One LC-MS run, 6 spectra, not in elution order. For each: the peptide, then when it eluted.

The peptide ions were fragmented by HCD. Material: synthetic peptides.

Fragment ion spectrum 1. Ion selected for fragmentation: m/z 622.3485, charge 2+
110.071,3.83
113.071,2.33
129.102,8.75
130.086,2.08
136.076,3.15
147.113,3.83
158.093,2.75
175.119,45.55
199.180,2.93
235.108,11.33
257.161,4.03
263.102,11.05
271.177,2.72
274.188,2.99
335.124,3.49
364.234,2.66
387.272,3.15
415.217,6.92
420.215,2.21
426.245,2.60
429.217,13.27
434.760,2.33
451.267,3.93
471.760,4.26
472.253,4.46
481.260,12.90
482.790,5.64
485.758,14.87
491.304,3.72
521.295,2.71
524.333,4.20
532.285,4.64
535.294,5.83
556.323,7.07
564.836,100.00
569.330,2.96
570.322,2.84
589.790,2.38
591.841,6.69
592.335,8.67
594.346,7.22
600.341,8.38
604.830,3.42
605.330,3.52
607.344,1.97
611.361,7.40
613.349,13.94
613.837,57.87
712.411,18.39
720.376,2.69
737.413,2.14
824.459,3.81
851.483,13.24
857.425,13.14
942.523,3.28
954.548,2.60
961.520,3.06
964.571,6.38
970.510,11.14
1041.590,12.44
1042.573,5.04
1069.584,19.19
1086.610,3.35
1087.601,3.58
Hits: {"DFIRTSHLVR": "near certain"}
Interpreted peaks: 564.84 -> y9++; 613.84 -> prec-NH3++; 175.12 -> y1+; 1069.58 -> b9+; 712.41 -> y6+; 485.76 -> b8++; 613.35 -> prec-H2O++; 429.22 -> b7++; 851.48 -> y7-NH3+; 857.43 -> b7+; 1041.59 -> a9+; 235.11 -> a2+; 970.51 -> b8+; 263.10 -> b2+; 611.36 -> y5+; 556.32 -> y9-NH3++; 964.57 -> y8-NH3+; 535.29 -> b9++; 482.79 -> y8-NH3++; 532.29 -> b4+; 524.33 -> y4+; 257.16 -> y2-NH3+; 110.07 -> imm H; 491.30 -> y8++; 387.27 -> y3+; 274.19 -> y2+; 158.09 -> y1-NH3+; 720.38 -> b6+; 426.25 -> y7-NH3++; 434.76 -> y7++; 420.22 -> b7-H2O++
Retention time: 27.2 min

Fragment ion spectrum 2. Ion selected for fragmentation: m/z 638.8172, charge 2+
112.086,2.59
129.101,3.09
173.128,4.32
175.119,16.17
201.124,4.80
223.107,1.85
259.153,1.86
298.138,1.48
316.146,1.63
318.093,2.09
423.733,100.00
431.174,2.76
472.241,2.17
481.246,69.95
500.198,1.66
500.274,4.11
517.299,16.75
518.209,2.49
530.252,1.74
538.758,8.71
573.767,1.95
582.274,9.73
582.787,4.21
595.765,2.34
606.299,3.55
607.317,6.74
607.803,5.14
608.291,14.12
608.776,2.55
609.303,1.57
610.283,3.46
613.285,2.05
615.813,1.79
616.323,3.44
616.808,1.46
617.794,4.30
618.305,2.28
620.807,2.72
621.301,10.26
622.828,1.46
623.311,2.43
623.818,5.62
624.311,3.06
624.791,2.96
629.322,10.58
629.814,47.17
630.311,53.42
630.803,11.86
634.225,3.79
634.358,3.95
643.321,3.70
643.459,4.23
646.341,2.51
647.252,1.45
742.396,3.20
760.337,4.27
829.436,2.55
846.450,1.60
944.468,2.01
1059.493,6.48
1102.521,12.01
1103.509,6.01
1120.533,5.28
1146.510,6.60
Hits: {"LSDDSLEWRR": "near certain"}
Interpreted peaks: 423.73 -> y6++; 481.25 -> y7++; 630.31 -> prec-NH3++; 629.81 -> prec-H2O++; 517.30 -> y3+; 175.12 -> y1+; 1102.52 -> b9+; 629.32 -> y4-NH3+; 582.27 -> y9++; 538.76 -> y8++; 1146.51 -> y9-NH3+; 1059.49 -> y8-NH3+; 201.12 -> b2+; 173.13 -> a2+; 760.34 -> b7+; 500.27 -> y3-NH3+; 742.40 -> y5-NH3+; 431.17 -> b4+; 112.09 -> imm R-NH3; 829.44 -> y6-NH3+; 646.34 -> y4+; 518.21 -> b5+; 472.24 -> y7-H2O++; 318.09 -> int. SDD; 613.29 -> b6-H2O+; 944.47 -> y7-NH3+; 573.77 -> y9-NH3++; 530.25 -> y8-NH3++; 500.20 -> b5-H2O+; 316.15 -> b3+; 846.45 -> y6+; 298.14 -> b3-H2O+
Retention time: 28.7 min

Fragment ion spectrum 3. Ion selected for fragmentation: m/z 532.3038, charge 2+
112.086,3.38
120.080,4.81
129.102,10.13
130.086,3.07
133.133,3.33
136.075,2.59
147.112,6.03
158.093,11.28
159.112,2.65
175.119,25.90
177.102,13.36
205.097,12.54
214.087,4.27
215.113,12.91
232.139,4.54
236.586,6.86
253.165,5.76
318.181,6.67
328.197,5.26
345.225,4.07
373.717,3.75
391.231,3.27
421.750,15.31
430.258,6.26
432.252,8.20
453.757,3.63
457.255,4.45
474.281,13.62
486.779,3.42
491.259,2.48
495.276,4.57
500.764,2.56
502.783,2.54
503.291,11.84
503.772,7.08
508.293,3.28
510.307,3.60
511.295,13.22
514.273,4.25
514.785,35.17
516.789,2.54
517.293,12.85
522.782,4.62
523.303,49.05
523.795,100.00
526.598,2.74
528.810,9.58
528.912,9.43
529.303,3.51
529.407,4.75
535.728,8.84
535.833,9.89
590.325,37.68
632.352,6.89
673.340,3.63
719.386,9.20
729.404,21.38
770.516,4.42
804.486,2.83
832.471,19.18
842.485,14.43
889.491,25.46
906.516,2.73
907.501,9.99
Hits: {"GFLRSASLGR": "near certain"}
Interpreted peaks: 523.80 -> prec-NH3++; 523.30 -> prec-H2O++; 590.33 -> y6+; 175.12 -> y1+; 889.49 -> b9+; 729.40 -> y7-NH3+; 832.47 -> b8+; 421.75 -> y8-NH3++; 842.49 -> y8-NH3+; 474.28 -> b4+; 177.10 -> a2+; 215.11 -> y2-NH3+; 205.10 -> b2+; 503.29 -> y5+; 158.09 -> y1-NH3+; 719.39 -> b7+; 432.25 -> y4+; 632.35 -> b6+; 318.18 -> b3+; 430.26 -> y8++; 328.20 -> y3-NH3+; 120.08 -> imm F; 495.28 -> y9-NH3++; 232.14 -> y2+; 457.26 -> b4-NH3+; 345.23 -> y3+; 373.72 -> y7++; 112.09 -> imm R-NH3
Retention time: 27.4 min

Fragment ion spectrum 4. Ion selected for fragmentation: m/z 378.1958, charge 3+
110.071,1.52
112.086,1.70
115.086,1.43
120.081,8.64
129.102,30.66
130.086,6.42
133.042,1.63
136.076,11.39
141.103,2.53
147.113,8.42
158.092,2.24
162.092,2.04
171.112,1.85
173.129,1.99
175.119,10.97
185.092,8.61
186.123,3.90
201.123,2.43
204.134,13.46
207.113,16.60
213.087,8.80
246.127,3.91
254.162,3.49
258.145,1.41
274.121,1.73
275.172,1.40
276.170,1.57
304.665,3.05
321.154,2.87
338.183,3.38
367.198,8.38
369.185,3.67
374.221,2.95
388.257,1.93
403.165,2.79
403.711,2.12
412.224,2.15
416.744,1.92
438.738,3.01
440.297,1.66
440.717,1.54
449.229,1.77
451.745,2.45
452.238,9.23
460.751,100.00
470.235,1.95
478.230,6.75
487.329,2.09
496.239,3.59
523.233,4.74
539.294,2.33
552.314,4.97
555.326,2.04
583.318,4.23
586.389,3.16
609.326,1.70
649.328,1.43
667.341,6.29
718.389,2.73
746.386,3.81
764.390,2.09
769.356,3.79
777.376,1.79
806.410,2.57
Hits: {"PDPRDTLYR": "near certain"}
Interpreted peaks: 460.75 -> y7++; 136.08 -> imm Y; 175.12 -> y1+; 452.24 -> y7-NH3++; 213.09 -> b2+; 185.09 -> a2+; 667.34 -> y5+; 552.31 -> y4+; 583.32 -> int. PRDTL; 746.39 -> int. PRDTLY; 369.19 -> int. DPR; 254.16 -> int. PR; 338.18 -> y2+; 321.15 -> y2-NH3+; 806.41 -> y6-NH3+; 451.75 -> y7-H2O++; 158.09 -> y1-NH3+; 412.22 -> y6++; 403.71 -> y6-NH3++; 470.24 -> int. PRDT; 112.09 -> imm R-NH3; 649.33 -> y5-H2O+
Retention time: 22.9 min

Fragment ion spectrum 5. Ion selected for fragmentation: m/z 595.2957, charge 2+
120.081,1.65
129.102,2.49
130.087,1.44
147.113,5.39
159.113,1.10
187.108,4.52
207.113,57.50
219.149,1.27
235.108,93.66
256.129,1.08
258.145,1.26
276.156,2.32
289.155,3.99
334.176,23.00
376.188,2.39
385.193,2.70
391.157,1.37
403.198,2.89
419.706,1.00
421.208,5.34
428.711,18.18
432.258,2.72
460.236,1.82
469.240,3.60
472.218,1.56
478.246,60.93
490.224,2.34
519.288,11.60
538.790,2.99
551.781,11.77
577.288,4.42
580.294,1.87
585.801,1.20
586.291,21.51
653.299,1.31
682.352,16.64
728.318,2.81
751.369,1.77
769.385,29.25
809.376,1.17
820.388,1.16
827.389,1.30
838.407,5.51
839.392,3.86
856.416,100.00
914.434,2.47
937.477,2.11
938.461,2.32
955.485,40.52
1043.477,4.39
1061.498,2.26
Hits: {"SFVSSYSREK": "near certain"}
Interpreted peaks: 856.42 -> y7+; 235.11 -> b2+; 478.25 -> y8++; 207.11 -> a2+; 955.49 -> y8+; 769.39 -> y6+; 334.18 -> b3+; 586.29 -> prec-H2O++; 428.71 -> y7++; 682.35 -> y5+; 551.78 -> y9++; 519.29 -> y4+; 838.41 -> y7-H2O+; 147.11 -> y1+; 421.21 -> b4+; 187.11 -> int. VS; 1043.48 -> b9+; 839.39 -> y7-NH3+; 469.24 -> y8-H2O++; 403.20 -> b4-H2O+; 432.26 -> y3+; 385.19 -> y6++; 129.10 -> y1-H2O+; 914.43 -> b8+; 376.19 -> y6-H2O++; 276.16 -> y2+; 938.46 -> y8-NH3+; 937.48 -> y8-H2O+; 751.37 -> y6-H2O+; 120.08 -> imm F; 130.09 -> y1-NH3+; 653.30 -> b6-H2O+; 258.15 -> y2-H2O+; 159.11 -> int. VS-CO; 419.71 -> y7-H2O++
Retention time: 20.9 min

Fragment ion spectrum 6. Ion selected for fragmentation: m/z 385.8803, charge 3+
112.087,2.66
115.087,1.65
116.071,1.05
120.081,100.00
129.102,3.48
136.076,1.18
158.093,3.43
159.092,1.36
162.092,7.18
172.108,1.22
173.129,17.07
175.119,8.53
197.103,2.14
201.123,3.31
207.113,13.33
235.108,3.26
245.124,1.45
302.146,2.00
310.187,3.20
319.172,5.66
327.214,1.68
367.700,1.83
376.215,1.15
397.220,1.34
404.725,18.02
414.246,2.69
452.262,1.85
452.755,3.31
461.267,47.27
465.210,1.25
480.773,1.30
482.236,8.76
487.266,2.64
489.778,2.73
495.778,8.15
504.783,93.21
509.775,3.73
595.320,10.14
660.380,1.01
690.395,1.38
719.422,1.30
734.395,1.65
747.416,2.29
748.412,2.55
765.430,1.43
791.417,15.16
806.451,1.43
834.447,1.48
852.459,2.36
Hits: {"FSLGRLYGSR": "near certain"}
Interpreted peaks: 120.08 -> imm F; 504.78 -> y9++; 461.27 -> y8++; 404.73 -> y7++; 173.13 -> int. SL-CO; 791.42 -> y7-NH3+; 207.11 -> a2+; 595.32 -> y5+; 482.24 -> y4+; 175.12 -> y1+; 495.78 -> y9-H2O++; 319.17 -> y3+; 158.09 -> y1-NH3+; 452.76 -> y8-NH3++; 201.12 -> int. SL; 235.11 -> b2+; 414.25 -> int. SLGR; 112.09 -> imm R-NH3; 302.15 -> y3-NH3+; 452.26 -> y8-H2O++; 367.70 -> y6-NH3++; 327.21 -> int. LGR; 734.40 -> y6-NH3+; 245.12 -> y2-NH3+; 465.21 -> y4-NH3+; 136.08 -> imm Y; 376.22 -> y6++
Retention time: 35.3 min